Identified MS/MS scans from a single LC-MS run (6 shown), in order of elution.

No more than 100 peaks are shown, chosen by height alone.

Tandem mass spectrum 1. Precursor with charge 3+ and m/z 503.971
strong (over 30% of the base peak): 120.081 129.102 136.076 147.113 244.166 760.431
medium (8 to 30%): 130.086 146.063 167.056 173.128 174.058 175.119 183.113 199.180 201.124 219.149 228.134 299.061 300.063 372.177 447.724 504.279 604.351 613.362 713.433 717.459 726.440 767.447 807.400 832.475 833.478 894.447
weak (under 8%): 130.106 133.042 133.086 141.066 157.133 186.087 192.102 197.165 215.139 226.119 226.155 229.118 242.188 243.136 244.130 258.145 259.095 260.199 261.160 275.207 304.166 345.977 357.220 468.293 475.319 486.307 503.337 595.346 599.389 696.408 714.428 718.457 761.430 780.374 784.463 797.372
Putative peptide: KLIEELANLNKPK (0.99)
Intensity explained: 36%
Fragment matches:
147.113,y1+
244.166,y2+
486.307,y4+
599.389,y5+
713.433,y6+
357.220,y6++
784.463,y7+
242.188,b2+
613.362,b5+
726.440,b6+
129.102,y1-H2O+
130.086,y1-NH3+
226.155,y2-H2O+
468.293,y4-H2O+
696.408,y6-NH3+
767.447,y7-NH3+
595.346,b5-H2O+
372.177,IEE internal
130.106,y1-H2O+ isotope

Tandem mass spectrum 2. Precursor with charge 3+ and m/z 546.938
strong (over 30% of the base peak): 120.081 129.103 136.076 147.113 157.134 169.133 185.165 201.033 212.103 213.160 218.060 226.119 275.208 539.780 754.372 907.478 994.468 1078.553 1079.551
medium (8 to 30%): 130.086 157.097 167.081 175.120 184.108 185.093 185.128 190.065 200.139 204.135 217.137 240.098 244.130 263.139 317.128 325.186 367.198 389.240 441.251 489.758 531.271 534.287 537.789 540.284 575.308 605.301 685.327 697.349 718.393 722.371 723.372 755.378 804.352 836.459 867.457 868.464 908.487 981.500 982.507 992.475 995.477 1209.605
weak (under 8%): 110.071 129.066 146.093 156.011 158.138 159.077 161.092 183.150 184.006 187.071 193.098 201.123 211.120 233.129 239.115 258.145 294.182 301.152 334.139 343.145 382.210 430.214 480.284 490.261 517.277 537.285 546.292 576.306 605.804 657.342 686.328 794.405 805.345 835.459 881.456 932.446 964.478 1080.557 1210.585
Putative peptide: GC(+57.02)VLMPNIGYGSDKK (0.99)
Intensity explained: 48%
Fragment matches:
147.113,y1+
275.208,y2+
534.287,y5+
697.349,y6+
754.372,y7+
867.457,y8+
981.500,y9+
1078.553,y10+
539.780,y10++
605.301,y11++
218.060,b2+
317.128,b3+
430.214,b4+
129.103,y1-H2O+
130.086,y1-NH3+
964.478,y9-NH3+
531.271,y10-NH3++
190.065,a2+
325.186,PNI internal
343.145,MPN internal
382.210,PNIG internal
441.251,VLMP internal
136.076,Y immonium
540.284,y10++ isotope
605.804,y11++ isotope
755.378,y7+ isotope
868.464,y8+ isotope
982.507,y9+ isotope
1079.551,y10+ isotope
1080.557,y10+ 2nd isotope

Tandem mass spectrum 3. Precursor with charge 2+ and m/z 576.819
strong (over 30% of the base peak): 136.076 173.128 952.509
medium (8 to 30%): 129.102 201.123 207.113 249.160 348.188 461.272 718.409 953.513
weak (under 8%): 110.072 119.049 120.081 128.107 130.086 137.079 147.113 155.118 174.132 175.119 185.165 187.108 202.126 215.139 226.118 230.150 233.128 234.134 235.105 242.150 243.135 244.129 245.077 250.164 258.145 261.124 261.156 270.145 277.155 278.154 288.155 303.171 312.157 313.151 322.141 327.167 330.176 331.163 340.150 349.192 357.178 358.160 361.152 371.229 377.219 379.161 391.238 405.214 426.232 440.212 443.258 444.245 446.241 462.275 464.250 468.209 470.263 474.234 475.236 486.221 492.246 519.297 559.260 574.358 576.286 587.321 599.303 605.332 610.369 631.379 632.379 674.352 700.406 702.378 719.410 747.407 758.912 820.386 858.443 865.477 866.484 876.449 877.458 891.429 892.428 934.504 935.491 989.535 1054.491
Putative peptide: TVSFSGILSNK (0.99)
Intensity explained: 63%
Fragment matches:
147.113,y1+
261.156,y2+
348.188,y3+
461.272,y4+
574.358,y5+
631.379,y6+
718.409,y7+
865.477,y8+
952.509,y9+
201.123,b2+
288.155,b3+
129.102,y1-H2O+
130.086,y1-NH3+
244.129,y2-NH3+
330.176,y3-H2O+
331.163,y3-NH3+
443.258,y4-H2O+
444.245,y4-NH3+
934.504,y9-H2O+
935.491,y9-NH3+
270.145,b3-H2O+
674.352,b7-H2O+
173.128,a2+
187.108,VS internal
258.145,SGI internal
322.141,SFS internal
371.229,SGIL internal
379.161,SFSG internal
405.214,FSGI internal
120.081,F immonium
174.132,a2+ isotope
202.126,b2+ isotope
349.192,y3+ isotope
462.275,y4+ isotope
632.379,y6+ isotope
719.410,y7+ isotope
866.484,y8+ isotope
953.513,y9+ isotope

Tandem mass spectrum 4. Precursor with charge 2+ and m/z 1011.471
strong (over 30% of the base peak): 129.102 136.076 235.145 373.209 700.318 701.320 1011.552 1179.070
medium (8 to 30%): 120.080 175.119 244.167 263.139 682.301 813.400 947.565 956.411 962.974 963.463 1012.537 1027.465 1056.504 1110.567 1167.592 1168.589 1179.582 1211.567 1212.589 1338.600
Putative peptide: YVDSNFEGPSLLPDDPEK (0.90)
Intensity explained: 59%
Fragment matches:
373.209,y3+
700.318,y6+
813.400,y7+
1110.567,y10+
1167.592,y11+
263.139,b2+
129.102,y1-H2O+
682.301,y6-H2O+
235.145,a2+
120.080,F immonium
136.076,Y immonium
701.320,y6+ isotope
1168.589,y11+ isotope

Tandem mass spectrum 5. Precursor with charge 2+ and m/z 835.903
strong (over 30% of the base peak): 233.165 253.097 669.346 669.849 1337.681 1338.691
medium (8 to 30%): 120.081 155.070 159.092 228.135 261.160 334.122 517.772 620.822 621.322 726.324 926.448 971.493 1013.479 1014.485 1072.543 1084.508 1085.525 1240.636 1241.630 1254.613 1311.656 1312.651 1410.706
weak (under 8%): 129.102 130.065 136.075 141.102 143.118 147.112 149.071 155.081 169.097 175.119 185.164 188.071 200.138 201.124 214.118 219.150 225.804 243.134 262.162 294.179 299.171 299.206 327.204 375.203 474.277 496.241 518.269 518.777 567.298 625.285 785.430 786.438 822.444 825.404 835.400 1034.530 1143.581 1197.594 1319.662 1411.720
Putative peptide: WM(+15.99)PPATGELRPDVW (0.90)
Intensity explained: 47%
Fragment matches:
785.430,y6+
971.493,y8+
1072.543,y9+
1143.581,y10+
1240.636,y11+
620.822,y11++
1337.681,y12+
669.346,y12++
334.122,b2+
159.092,W immonium
621.322,y11++ isotope
669.849,y12++ isotope
786.438,y6+ isotope
1241.630,y11+ isotope
1338.691,y12+ isotope
Probably co-isolated: IFVGGLASTVTESDFK, charge 2, m/z 835.93; its peaks: y1+ 147.112, b2+ 261.160, y2+ 294.179, y4+ 496.241, y5+ 625.285, y7+ 825.404, y8+ 926.448, y9+ 1013.479, y11+ 1197.594, y14+ 1410.706

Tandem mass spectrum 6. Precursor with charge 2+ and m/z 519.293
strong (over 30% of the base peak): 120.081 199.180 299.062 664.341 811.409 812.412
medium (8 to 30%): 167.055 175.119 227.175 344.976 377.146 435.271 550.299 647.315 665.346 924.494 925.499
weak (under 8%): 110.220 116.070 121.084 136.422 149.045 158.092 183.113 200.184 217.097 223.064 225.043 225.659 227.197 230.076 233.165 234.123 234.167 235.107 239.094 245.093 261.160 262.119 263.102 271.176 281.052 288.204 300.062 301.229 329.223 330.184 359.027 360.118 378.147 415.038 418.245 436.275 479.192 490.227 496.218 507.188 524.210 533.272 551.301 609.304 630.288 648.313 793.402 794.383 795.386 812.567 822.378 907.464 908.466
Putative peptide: LLFNDFLR (0.99)
Intensity explained: 84%
Fragment matches:
175.119,y1+
288.204,y2+
435.271,y3+
550.299,y4+
664.341,y5+
811.409,y6+
924.494,y7+
227.175,b2+
158.092,y1-NH3+
271.176,y2-NH3+
418.245,y3-NH3+
533.272,y4-NH3+
647.315,y5-NH3+
793.402,y6-H2O+
794.383,y6-NH3+
907.464,y7-NH3+
199.180,a2+
230.076,ND internal
233.165,LF-CO internal
234.123,FN-CO internal
235.107,DF-CO internal
261.160,LF internal
262.119,FN internal
263.102,DF internal
377.146,FND internal
490.227,LFND internal
524.210,FNDF internal
120.081,F immonium
121.084,F immonium isotope
200.184,a2+ isotope
234.167,LF-CO internal isotope
378.147,FND internal isotope
436.275,y3+ isotope
551.301,y4+ isotope
648.313,y5-NH3+ isotope
665.346,y5+ isotope
795.386,y6-NH3+ isotope
812.412,y6+ isotope
908.466,y7-NH3+ isotope
925.499,y7+ isotope

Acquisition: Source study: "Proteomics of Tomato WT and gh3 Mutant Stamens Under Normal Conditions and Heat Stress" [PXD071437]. Organism(s): Solanum lycopersicum. Sample conditions: strain: Micro-Tom; material: stamens from 10 mm floral buds. The protease here was trypsin. Acquisition was done on Q Exactive.